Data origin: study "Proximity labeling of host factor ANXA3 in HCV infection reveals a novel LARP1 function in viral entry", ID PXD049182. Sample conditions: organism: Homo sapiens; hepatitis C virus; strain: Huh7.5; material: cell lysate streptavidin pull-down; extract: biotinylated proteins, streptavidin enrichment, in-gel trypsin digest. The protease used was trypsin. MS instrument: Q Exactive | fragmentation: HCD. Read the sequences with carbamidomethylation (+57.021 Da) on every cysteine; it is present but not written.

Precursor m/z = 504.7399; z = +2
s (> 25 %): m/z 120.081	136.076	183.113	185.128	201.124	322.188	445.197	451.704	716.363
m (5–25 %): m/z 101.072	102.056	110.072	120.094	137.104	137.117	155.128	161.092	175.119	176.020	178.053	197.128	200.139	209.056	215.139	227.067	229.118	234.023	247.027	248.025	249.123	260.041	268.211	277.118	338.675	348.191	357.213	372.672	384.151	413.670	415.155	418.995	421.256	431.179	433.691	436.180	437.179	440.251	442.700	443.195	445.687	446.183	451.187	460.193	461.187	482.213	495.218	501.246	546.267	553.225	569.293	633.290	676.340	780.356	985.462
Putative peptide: EVFEM[Oxidation]ATR[Label:13C(6)15N(4)] 45%
Precursor neutral mass: 1007.465 Da
Peak labels:
120.081  immonium F
201.124  a2
185.128  y1
716.363  y6-CH4SO
102.056  a1
780.356  y6
569.293  y5-CH4SO
440.251  y4-CH4SO
357.213  y3
633.290  y5
229.118  b2
348.191  a3